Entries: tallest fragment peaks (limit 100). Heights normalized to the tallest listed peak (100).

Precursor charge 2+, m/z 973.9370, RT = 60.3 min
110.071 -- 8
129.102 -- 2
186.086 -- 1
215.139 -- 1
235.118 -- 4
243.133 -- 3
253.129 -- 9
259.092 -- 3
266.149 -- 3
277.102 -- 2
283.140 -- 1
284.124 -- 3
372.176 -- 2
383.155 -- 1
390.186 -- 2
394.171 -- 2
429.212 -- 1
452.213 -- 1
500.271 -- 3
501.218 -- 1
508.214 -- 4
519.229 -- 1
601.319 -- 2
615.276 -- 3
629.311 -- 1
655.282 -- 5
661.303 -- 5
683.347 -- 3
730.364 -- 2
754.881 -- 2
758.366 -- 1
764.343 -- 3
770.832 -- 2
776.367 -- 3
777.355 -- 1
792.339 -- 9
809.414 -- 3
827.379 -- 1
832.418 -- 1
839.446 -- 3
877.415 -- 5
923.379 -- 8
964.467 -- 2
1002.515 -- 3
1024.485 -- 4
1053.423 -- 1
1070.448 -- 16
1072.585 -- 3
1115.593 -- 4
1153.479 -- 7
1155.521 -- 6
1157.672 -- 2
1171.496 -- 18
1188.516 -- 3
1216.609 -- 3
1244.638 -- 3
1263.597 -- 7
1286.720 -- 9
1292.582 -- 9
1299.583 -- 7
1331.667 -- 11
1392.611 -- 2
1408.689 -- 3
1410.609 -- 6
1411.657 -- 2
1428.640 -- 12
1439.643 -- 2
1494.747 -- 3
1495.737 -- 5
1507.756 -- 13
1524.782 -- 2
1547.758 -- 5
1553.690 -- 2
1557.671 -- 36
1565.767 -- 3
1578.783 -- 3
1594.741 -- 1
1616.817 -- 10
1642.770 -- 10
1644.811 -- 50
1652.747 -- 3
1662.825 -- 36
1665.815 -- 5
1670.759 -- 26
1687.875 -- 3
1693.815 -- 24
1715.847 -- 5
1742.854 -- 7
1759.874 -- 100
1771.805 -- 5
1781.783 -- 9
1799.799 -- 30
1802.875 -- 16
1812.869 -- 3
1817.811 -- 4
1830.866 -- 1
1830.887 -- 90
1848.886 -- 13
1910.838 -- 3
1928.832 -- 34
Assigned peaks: 110.071 [Imm-H], 259.092 [y2-18], 277.102 [y2], 283.140 [internal PGQ], 372.176 [y3-18], 390.186 [y3], 394.171 [b4], 500.271 [internal KEEL], 501.218 [y4-18], 508.214 [b5], 519.229 [y4], 655.282 [b6], 764.343 [a7], 770.832 [b13-17^2], 776.367 [y6], 777.355 [y12^2], 792.339 [b7], 877.415 [y7], 923.379 [b8], 1024.485 [y8], 1053.423 [b9-17], 1070.448 [b9], 1153.479 [b10-18], 1155.521 [y9], 1171.496 [b10], 1292.582 [y10], 1299.583 [b11], 1428.640 [b12], 1439.643 [y11], 1553.690 [y12], 1557.671 [b13], 1642.770 [a14], 1652.747 [b14-18], 1670.759 [b14], 1771.805 [a15], 1781.783 [b15-18], 1799.799 [b15], 1817.811 [y15-18]
Leading candidate: [-17.0265]-QPGQNFHMFTKEELEE (0.99)
PTMs: cyclisation to pyroglutamate on the N-terminus
Molecular formula: C86H123N21O29S
Error: +4.0 ppm
Bond coverage: 12 of 15
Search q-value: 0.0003
Another precursor seems to contribute: DAPPAYSELYRPSFVHP/2 at m/z 973.48, with 253.129 [y2], 284.124 [b3], 452.213 [b5], 615.276 [b6], 683.347 [y6], 839.446 [y7], 1002.515 [y8], 1115.593 [y9], 1244.638 [y10], 1263.597 [b11], 1331.667 [y11], 1565.767 [y13], 1594.741 [b14], 1662.825 [y14], 1693.815 [b15], 1759.874 [y15], 1830.866 [b16]

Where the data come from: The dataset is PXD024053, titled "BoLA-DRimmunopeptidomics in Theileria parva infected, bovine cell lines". The biological material was derived from Bos taurus. Data were acquired on peptides that had not been treated with a protease.